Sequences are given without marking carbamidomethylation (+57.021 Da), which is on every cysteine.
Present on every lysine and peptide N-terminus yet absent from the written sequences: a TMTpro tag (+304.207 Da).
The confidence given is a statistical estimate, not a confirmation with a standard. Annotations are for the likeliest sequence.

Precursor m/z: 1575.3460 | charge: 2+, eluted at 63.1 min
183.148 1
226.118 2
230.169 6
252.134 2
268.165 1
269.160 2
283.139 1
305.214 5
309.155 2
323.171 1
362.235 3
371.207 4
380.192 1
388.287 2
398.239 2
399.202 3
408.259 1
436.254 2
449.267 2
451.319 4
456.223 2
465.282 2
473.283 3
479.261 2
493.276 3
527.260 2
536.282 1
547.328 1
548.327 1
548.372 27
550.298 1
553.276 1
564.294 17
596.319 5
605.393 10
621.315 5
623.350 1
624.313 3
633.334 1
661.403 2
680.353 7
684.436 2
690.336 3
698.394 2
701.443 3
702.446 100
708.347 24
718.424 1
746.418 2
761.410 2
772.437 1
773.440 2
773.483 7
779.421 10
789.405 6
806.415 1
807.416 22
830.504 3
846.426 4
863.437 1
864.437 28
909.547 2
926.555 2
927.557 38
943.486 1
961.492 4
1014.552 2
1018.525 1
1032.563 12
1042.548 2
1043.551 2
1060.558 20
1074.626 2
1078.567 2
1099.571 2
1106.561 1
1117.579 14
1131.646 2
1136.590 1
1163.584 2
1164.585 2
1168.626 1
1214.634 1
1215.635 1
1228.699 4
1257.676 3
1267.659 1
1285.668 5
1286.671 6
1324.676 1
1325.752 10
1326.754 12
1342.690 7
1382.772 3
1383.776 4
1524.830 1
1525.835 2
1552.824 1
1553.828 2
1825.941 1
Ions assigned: y1 +K at 451.319, y2 +P at 548.372, y3 +G at 605.393, y4 +P at 702.446, y5 +A at 773.483, y6 +G at 830.504, y7 +P at 927.557, y8 +F at 1074.626, y9 +G at 1131.646, y10 +P at 1228.699, y11 +P at 1325.752, y12 +G at 1382.772, b1 +G at 362.235, b2 +S at 449.267, b3 +D at 564.294, b4 +G at 621.315, b5 +S at 708.347, b6 +V at 807.416, b7 +G at 864.437, b8 +P at 961.492, b9 +V at 1060.558, b10 +G at 1117.579, b11 +P at 1214.634, b12 +A at 1285.668, b13 +G at 1342.690, b15 +PI at 1552.824, y4-H2O at 684.436, b5-H2O at 690.336, b6-H2O at 789.405, b7-H2O at 846.426, b8-H2O at 943.486, b9-H2O at 1042.548, b10-H2O at 1099.571, b12-H2O at 1267.659, b13-H2O at 1324.676, a5 at 680.353, a6 at 779.421, a9 at 1032.563, a12 at 1257.676, a15 at 1524.830, int GPA at 226.118, int GPP at 252.134, int GPI at 268.165, int GPAG at 283.139, int GPPG at 309.155, int PAGP at 323.171, int PGAPG at 380.192, int PPGF at 399.202, int PAGPI at 436.254, int PGFPG at 456.223, int PVGPAG at 479.261, int PAGPIG at 493.276, int PGFPGA at 527.260, int PPGFPG at 553.276, whole tag at 305.214, b9-H2O+i at 1043.551, b11+i at 1215.635, b12+i at 1286.671, y11+i at 1326.754, y12+i at 1383.776, a15+i at 1525.835, b15+i at 1553.828
Hits: {"GSDGSVGPVGPAGPIGSAGPPGFPGAPGPK": 0.99}
PTMs: only the fixed ones
Molecular formula: C129[13C]14H223N33[15N]4O42
Theoretical neutral mass: 3148.6802 Da
Intensity explained: 87%
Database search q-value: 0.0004
From protein: Collagen alpha-2(I) chain (COL1A2, P08123)
Location: 235-264
Neutral mass: 3148.677 Da
Residues whose order the peaks leave open: P14-I15, G16-A18

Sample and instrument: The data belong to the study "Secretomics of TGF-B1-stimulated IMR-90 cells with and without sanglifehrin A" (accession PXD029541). Sample: Homo sapiens. Conditioned medium (secretome) of IMR-90 fibroblasts; trypsin digestion, TMT labelling, pooling and fractionation; LC-MS/MS on an Orbitrap Fusion Lumos. Experimental condition: strain: IMR-90; material: lung fibroblast culture supernatant (secretome); method: TMT multiplexed, Orbitrap Fusion Lumos; extract: tryptic peptides. The protease here was trypsin.